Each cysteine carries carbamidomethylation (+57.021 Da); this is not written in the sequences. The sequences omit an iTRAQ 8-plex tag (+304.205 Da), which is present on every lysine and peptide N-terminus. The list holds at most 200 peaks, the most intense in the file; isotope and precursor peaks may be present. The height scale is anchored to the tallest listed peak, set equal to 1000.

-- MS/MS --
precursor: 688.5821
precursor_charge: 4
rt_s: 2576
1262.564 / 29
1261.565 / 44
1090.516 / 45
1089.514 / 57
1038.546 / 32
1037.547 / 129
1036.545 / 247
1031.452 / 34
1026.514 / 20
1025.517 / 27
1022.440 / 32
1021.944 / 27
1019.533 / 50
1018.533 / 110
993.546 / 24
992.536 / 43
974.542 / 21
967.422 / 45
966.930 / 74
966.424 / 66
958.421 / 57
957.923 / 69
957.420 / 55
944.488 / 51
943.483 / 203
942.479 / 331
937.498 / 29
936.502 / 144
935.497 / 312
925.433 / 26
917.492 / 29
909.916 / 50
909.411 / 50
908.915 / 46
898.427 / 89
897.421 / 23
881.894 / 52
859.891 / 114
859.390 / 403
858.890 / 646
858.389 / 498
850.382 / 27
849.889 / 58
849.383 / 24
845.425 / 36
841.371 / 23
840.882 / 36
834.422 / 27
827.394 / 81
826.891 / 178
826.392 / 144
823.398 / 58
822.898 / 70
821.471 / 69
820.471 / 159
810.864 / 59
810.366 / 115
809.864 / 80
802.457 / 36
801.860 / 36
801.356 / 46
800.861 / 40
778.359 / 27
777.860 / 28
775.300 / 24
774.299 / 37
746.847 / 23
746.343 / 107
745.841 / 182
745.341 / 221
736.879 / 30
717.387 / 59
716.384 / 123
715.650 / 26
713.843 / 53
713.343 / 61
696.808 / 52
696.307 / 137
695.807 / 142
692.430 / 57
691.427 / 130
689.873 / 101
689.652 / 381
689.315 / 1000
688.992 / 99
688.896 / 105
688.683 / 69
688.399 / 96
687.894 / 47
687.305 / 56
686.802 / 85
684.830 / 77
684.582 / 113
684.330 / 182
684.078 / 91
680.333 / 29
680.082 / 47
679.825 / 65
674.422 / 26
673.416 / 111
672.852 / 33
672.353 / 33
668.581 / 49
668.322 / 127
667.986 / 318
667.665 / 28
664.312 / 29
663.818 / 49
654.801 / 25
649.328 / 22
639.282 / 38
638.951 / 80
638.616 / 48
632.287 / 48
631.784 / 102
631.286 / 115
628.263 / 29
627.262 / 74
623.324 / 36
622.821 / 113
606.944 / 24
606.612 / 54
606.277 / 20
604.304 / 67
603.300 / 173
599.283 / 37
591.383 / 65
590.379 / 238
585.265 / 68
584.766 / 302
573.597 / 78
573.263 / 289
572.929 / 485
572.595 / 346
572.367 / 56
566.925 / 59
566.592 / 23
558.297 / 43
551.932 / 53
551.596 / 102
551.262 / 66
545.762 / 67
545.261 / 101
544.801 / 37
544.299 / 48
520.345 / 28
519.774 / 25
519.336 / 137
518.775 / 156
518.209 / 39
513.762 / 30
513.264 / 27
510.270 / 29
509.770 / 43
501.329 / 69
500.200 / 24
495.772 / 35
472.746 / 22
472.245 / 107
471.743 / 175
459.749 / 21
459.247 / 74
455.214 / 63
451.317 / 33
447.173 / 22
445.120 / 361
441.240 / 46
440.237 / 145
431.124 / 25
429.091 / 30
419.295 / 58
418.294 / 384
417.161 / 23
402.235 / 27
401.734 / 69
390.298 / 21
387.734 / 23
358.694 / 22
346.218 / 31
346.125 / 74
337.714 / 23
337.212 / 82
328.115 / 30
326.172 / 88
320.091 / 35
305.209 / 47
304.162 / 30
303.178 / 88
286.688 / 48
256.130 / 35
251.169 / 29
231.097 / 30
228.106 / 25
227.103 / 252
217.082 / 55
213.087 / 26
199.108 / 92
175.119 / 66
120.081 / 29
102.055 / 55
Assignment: ITATEDTPEVEGDM[Oxidation]PELYHQR - confident
Formula: C110[13C]7H183N30[15N]O43S; Monoisotopic mass: 2750.3012 Da; Error: -0.7 ppm; Explained intensity: 66%; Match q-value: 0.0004; Source protein: KIF-binding protein (Kifbp, Q4G074); Position in protein: 282-302; Neutral mass: 2750.299 Da
Fragment annotation: immonium E at 102.055; y1 at 175.119; int TP at 199.108; int TE-H2O at 213.087; int DT at 217.082; int PE at 227.103; int PE isotope at 228.106; int TE at 231.097; y2 at 303.178; whole tag at 305.209; int GDM[Oxidation] at 320.091; int PEV at 326.172; int TED-H2O at 328.115; int TED at 346.125; y5++ at 358.694; a1 at 390.298; int ATED at 417.161; b1 at 418.294; b1 isotope at 419.295; y3 at 440.237; y3 isotope at 441.240; int TEDT at 447.173; int PEVE at 455.214; y7++ at 471.743; y7++ isotope at 472.245; y7++ 2nd isotope at 472.746; b2-H2O at 501.329; y8-CH4SO++ at 513.264; y8-CH4SO++ isotope at 513.762; y8++ at 545.261; y8++ isotope at 545.762; b3-H2O at 572.367; y14+++ at 572.595; y14+++ isotope at 572.929; y14+++ 2nd isotope at 573.263; y14+++ 3rd isotope at 573.597; b3 at 590.379; b3 isotope at 591.383; y10-CH4SO++ at 599.283; y4 at 603.300; y4 isotope at 604.304; y15+++ at 606.277; int PEVEGD at 627.262; int PEVEGD isotope at 628.263; y10++ at 631.286; y10++ isotope at 631.784; y10++ 2nd isotope at 632.287; b4-H2O at 673.416; b4-H2O isotope at 674.422; precursor-H2O++++ at 684.078; precursor-NH3++++ at 684.330; precursor-NH3++++ isotope at 684.582; precursor-NH3++++ 2nd isotope at 684.830; y11-H2O++ at 686.802; y11-H2O++ isotope at 687.305; b4 at 691.427; b4 isotope at 692.430; y11++ at 695.807; y11++ isotope at 696.307; y11++ 2nd isotope at 696.808; y12-CH4SO++ at 713.343; y12-CH4SO++ isotope at 713.843; y5 at 716.384; y5 isotope at 717.387; y12++ at 745.341; y12++ isotope at 745.841; y12++ 2nd isotope at 746.343; y12++ 3rd isotope at 746.847; y13-CH4SO++ at 777.860; y13-CH4SO++ isotope at 778.359; y13-H2O++ at 800.861; y13-NH3++ at 801.356; y13-NH3++ isotope at 801.860; b5-H2O at 802.457; y13++ at 809.864; y13++ isotope at 810.366; y13++ 2nd isotope at 810.864; b5 at 820.471; b5 isotope at 821.471; y14-CH4SO++ at 826.392; y14-CH4SO++ isotope at 826.891; y14-CH4SO++ 2nd isotope at 827.394; y6 at 845.425; y14-H2O++ at 849.383; y14++ at 858.389; y14++ isotope at 858.890; y14++ 2nd isotope at 859.390; y14++ 3rd isotope at 859.891; y15++ at 908.915; y15++ isotope at 909.411; y15++ 2nd isotope at 909.916; b6-H2O at 917.492; b6 at 935.497; b6 isotope at 936.502; b6 2nd isotope at 937.498; y7 at 942.479; y7 isotope at 943.483; y7 2nd isotope at 944.488; y16-H2O++ at 957.420; y16-H2O++ isotope at 957.923; y16-H2O++ 2nd isotope at 958.421; y16++ at 966.424; y16++ isotope at 966.930; y16++ 2nd isotope at 967.422; b7-H2O at 1018.533; b7-H2O isotope at 1019.533; y17-H2O++ at 1021.944; y17-H2O++ isotope at 1022.440; y8-CH4SO at 1025.517; y8-CH4SO isotope at 1026.514; b7 at 1036.545; b7 isotope at 1037.547; b7 2nd isotope at 1038.546; y8 at 1089.514; y8 isotope at 1090.516; y10 at 1261.565; y10 isotope at 1262.564

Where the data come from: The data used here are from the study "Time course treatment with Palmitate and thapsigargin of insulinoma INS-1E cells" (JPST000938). The sample was sourced from Rattus rattus. Conditions of this sample: material: INS-1E insulinoma cells; strain: INS-1E. Cleaved with trypsin. Peptides were fragmented with HCD and the spectra were recorded on LTQ Orbitrap Velos.